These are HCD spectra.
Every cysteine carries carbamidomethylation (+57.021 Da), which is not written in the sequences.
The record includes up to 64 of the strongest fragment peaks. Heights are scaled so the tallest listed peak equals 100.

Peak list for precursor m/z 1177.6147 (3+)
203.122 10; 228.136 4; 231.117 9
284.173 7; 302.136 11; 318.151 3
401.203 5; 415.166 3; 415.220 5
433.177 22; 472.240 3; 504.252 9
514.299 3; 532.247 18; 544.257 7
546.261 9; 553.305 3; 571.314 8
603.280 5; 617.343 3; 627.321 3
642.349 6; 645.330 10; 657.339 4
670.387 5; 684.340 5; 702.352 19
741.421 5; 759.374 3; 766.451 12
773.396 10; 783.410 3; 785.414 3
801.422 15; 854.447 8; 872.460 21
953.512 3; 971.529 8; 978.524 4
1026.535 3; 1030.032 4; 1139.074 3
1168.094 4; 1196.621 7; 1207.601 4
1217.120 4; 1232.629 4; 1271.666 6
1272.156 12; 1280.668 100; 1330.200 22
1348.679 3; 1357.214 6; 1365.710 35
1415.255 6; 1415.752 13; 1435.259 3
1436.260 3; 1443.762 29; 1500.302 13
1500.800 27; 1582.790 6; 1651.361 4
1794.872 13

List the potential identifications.
1) MVSDVLGVAVPAGPLTTKPDYAGHQLQQIMEHK (confidence 0.99)

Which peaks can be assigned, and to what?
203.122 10 a2; 228.136 4 internal-GVA; 231.117 9 b2
284.173 7 y2; 302.136 11 internal-VSD; 318.151 3 b3
401.203 5 internal-VSDV; 415.166 3 b4-H2O; 415.220 5 internal-SDVL
433.177 22 b4; 472.240 3 unknown; 504.252 9 a5
514.299 3 unknown; 532.247 18 b5; 544.257 7 y4
546.261 9 unknown; 553.305 3 unknown; 571.314 8 unknown
603.280 5 unknown; 617.343 3 unknown; 627.321 3 b6-H2O
642.349 6 unknown; 645.330 10 b6; 657.339 4 y5
670.387 5 unknown; 684.340 5 b7-H2O; 702.352 19 b7
741.421 5 unknown; 759.374 3 unknown; 766.451 12 unknown
773.396 10 unknown; 783.410 3 b8-H2O; 785.414 3 unknown
801.422 15 b8; 854.447 8 b9-H2O; 872.460 21 b9
953.512 3 b10-H2O; 971.529 8 b10; 978.524 4 unknown
1026.535 3 unknown; 1030.032 4 unknown; 1139.074 3 unknown
1168.094 4 y20²⁺; 1196.621 7 unknown; 1207.601 4 unknown
1217.120 4 unknown; 1232.629 4 unknown; 1271.666 6 y23-H2O²⁺
1272.156 12 y23-NH3²⁺; 1280.668 100 y23²⁺; 1330.200 22 y24²⁺
1348.679 3 y11; 1357.214 6 unknown; 1365.710 35 y25²⁺
1415.255 6 y26²⁺; 1415.752 13 y26²⁺+i; 1435.259 3 unknown
1436.260 3 unknown; 1443.762 29 y27²⁺; 1500.302 13 y28²⁺
1500.800 27 y28²⁺+i; 1582.790 6 y13; 1651.361 4 unknown
1794.872 13 y15

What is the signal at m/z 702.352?
The m/z 702.352 peak is b7, meaning the first 7 residues (MVSDVLG), charge 1+.

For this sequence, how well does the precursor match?
We calculate m/z 1177.6093, so the error is +4.6 ppm.

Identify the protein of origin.
Snurportin-1 (SNUPN, O95149), residues 281 to 313.

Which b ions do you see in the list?
b2, b3, b4, b5, b6, b7, b8, b9 and b10.